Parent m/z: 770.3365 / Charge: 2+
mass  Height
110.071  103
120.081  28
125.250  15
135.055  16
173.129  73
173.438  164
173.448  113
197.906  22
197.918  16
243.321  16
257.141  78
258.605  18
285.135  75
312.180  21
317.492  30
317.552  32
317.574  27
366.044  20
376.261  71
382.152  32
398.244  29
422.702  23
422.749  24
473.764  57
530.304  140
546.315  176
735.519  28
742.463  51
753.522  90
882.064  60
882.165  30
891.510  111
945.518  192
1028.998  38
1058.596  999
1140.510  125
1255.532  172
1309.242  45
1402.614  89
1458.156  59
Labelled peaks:
  312.180 y2 +HR
  1140.510 y10
  1255.532 y11 +D
  1402.614 y12 +F
  285.135 b2 +HF
  382.152 b3-H2O
  257.141 a2
  110.071 immonium H
  120.081 immonium F
Putative IDs:
* HFDGSYSTFGEHR | fairly confident, 90%
Mods: none; Formula: C68H90N20O22; Theoretical neutral mass: 1538.6539 Da; Intensity explained: 21%; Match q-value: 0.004; From protein: Alpha-2-macroglobulin (A2M, Q7SIH1); Residues: 1057-1069; Measured neutral mass: 1538.658 Da; Stretches of unproven order: G4-E11, H12-R13

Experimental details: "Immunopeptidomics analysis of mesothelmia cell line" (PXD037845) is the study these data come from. This sample is of Homo sapiens origin. Note that the peptides were measured with no protease digestion. Mass spectrometer: Orbitrap Fusion.